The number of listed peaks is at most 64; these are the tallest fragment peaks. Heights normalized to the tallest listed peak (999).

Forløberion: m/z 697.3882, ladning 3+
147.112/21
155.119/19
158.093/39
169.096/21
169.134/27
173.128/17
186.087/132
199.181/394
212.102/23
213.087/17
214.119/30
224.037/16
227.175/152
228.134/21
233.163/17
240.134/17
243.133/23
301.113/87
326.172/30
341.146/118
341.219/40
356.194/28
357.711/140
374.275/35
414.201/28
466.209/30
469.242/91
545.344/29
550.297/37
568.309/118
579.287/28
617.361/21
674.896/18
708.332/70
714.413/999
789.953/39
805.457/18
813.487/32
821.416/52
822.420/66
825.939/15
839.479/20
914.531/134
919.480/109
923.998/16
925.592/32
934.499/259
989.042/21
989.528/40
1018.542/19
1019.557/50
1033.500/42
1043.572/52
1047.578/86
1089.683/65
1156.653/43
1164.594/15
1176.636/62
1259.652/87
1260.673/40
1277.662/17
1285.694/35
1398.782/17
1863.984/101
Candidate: ILNVDHLEIETVPNEKVK
Probability correct: 0.99
Mods: none; Mass error: +0.4 ppm; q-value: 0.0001; Source protein: Methylmalonyl-CoA epimerase (NVIE_028610, A0A060HPR9); Protein's organism: Nitrososphaera viennensis; Measured neutral mass: 2089.143 Da; Order not fixed by the main ion series: D5-H6, N14-E15, K16-V17
Peak identities: 714.41 y6, 199.18 a2, 934.50 b8, 227.18 b2, 357.71 y6 2+, 914.53 y8, 568.31 internal PNEKV, 341.15 internal PNE, 1863.98 y16, 469.24 internal PNEK, 1259.65 b11-H2O, 1047.58 b9, 1176.64 b10, 1043.57 y9, 1156.65 y10, 341.22 b3, 374.28 y3, 1285.69 y11, 813.49 y7, 214.12 internal NV, 212.10 internal PN, 243.13 internal LE, 228.13 internal LN, 989.04 y17 2+, 617.36 y5, 147.11 y1, 805.46 b7, 1277.66 b11, 1398.78 y12, 825.94 y14 2+

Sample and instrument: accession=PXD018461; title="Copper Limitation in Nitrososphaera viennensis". The sample material stems from Nitrososphaera viennensis EN76. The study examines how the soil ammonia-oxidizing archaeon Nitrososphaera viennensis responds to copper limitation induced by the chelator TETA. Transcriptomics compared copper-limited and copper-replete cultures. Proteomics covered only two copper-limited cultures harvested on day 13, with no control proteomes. Experimental condition: strain: EN76; material: cells; treatment: copper limitation (TETA chelator); time: 13 days; extract: TRIzol protein extract. Digestion enzyme: trypsin. Spectra were acquired on Q Exactive Plus. Fragment peaks have been charge-reduced to 1+ wherever their charge could be determined.